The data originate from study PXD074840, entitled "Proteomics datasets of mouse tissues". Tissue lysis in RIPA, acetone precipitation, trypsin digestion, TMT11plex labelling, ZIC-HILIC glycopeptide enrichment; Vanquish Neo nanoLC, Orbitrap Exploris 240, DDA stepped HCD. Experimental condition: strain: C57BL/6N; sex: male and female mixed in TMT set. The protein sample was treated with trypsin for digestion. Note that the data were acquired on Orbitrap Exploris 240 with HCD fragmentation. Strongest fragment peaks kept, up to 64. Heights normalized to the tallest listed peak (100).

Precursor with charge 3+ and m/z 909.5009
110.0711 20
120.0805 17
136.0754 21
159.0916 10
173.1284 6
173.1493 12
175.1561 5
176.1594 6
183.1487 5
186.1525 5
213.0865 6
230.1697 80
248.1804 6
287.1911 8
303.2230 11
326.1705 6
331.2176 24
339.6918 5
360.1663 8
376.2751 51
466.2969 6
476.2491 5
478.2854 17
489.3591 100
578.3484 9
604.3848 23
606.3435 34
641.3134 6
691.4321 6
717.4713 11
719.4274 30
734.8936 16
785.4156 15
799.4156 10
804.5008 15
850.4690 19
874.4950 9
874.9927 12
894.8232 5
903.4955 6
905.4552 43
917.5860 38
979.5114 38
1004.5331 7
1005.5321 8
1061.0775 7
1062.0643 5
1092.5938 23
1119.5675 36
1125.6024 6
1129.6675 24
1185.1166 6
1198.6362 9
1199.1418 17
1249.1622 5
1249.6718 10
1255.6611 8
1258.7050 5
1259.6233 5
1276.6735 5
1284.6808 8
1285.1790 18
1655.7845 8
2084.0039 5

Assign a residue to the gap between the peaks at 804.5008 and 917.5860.
They sit 113.0852 apart, and that matches leucine or isoleucine (L/I) (residue mass 113.0841).

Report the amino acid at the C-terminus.
K (lysine).

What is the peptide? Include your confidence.
  (tmt)-TFQLMELYGREPDLSLDIK(tmt) (very strong)

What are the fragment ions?
489.36 [y2+], 230.17 [whole tag], 376.28 [y1+], 905.46 [b13++], 979.51 [b6+], 917.59 [y6+], 1119.57 [b17++], 606.34 [b3+], 719.43 [b4+], 331.22 [b1+], 1129.67 [y8+], 604.38 [y3+], 1092.59 [b7+], 136.08 [immonium Y], 850.47 [b5+], 478.29 [b2+], 1199.14 [y18++ M+1], 120.08 [immonium F], 734.89 [b10++], 804.50 [y5+], 874.99 [y13++ M+1], 717.47 [y4+], 303.22 [a1+], 799.42 [b11++], 1198.64 [y18++], 874.50 [y13++], 578.35 [a3+], 1255.66 [b8+], 1061.08 [y16++], 1004.53 [y15++], 903.50 [precursor-H2O+++], 213.09 [PD internal], 691.43 [a4+], 326.17 [PDL internal], 641.31 [PDLSLD internal], 1258.71 [y9+], 1062.06 [b16++]

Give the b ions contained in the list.
b1, b2, b3, b4, b5, b6, b7, b8, b10, b11, b13, b16 and b17.